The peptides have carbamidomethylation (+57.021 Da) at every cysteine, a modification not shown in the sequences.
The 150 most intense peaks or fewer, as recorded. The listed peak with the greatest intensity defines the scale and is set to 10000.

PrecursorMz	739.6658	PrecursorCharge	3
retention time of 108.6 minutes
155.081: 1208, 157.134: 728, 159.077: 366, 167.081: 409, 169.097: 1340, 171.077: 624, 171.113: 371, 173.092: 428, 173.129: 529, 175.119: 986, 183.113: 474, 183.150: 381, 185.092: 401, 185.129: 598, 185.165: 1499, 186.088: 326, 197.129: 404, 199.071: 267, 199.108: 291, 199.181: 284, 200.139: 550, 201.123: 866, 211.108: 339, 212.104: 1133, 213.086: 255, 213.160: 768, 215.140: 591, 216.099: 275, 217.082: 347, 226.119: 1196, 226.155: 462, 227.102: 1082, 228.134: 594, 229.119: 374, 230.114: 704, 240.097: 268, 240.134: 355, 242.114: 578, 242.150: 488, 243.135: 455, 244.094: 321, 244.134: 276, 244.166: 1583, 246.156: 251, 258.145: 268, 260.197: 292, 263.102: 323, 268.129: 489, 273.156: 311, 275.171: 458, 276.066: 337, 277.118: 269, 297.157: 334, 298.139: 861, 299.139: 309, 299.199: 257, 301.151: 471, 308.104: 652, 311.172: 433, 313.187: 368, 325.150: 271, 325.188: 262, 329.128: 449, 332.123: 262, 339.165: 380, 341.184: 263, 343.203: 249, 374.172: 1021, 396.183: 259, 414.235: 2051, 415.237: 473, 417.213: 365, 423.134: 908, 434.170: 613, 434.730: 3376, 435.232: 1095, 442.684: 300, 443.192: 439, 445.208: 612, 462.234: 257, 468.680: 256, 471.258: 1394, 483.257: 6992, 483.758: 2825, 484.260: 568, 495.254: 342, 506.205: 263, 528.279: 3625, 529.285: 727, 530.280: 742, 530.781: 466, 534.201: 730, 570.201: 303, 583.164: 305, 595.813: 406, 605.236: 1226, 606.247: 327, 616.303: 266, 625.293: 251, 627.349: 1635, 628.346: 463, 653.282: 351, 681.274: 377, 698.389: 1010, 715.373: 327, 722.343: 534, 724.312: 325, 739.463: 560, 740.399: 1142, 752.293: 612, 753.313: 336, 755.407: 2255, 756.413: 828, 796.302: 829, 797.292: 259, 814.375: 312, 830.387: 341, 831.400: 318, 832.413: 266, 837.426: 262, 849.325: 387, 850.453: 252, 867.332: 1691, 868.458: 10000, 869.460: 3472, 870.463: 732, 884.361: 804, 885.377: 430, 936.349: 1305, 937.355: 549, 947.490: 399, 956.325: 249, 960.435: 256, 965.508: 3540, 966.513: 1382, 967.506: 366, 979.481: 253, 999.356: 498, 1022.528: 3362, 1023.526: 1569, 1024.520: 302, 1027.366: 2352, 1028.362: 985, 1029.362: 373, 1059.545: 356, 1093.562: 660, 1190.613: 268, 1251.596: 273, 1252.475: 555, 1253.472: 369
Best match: APEFCFDCPAGPP[Oxidation]GAVGGP[Oxidation]GPK
Estimated confidence: moderate
Alternatives: none in contention
Observed mass: 2215.976 Da
What each peak is: 244.166 = y2, 414.235 = y4, 471.258 = y5, 528.279 = y6, 627.349 = y7, 698.389 = y8, 755.407 = y9, 868.458 = y10, 434.730 = y10++, 965.508 = y11, 483.257 = y11++, 1022.528 = y12, 1093.562 = y13, 1190.613 = y14, 595.813 = y14++, 960.435 = y19++, 169.097 = b2, 298.139 = b3, 445.208 = b4, 605.236 = b5, 867.332 = b7, 1027.366 = b8, 1252.475 = b11, 226.155 = y2-H2O, 199.108 = y4-NH3++, 341.184 = y8-NH3++, 849.325 = b7-H2O, 417.213 = a4, 155.081 = int(GP), 171.077 = int(P[Oxidation]G), 171.113 = int(AV), 183.113 = int(PP[Oxidation]-CO), 211.108 = int(PP[Oxidation]), 226.119 = int(PAG), 227.102 = int(PE), 228.134 = int(GAV), 242.114 = int(P[Oxidation]GA), 263.102 = int(FD), 268.129 = int(GPP[Oxidation]), 276.066 = int(DC), 277.118 = int(EF), 308.104 = int(FC), 325.150 = int(GPP[Oxidation]G), 329.128 = int(CPA), 339.165 = int(AGPP[Oxidation]), 374.172 = int(PEF), 423.134 = int(CFD), 495.254 = int(PP[Oxidation]GAVG), 534.201 = int(PEFC), 570.201 = int(FCFD), 583.164 = int(CFDC), 681.274 = int(PEFCF), 796.302 = int(PEFCFD), 299.139 = b3 isotope, 415.237 = y4 isotope, 435.232 = y10++ isotope, 483.758 = y11++ isotope, 484.260 = y11++ 2nd isotope, 529.285 = y6 isotope, 756.413 = y9 isotope, 869.460 = y10 isotope, 870.463 = y10 2nd isotope, 966.513 = y11 isotope, 1023.526 = y12 isotope, 1024.520 = y12 2nd isotope, 1028.362 = b8 isotope, 1029.362 = b8 2nd isotope, 1253.472 = b11 isotope

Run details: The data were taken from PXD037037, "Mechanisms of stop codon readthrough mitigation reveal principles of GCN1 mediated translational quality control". Species listed for the study: Caenorhabditis elegans and Homo sapiens. For digestion, trypsin was used. Spectra were acquired by HCD fragmentation; the instrument was Q Exactive HF.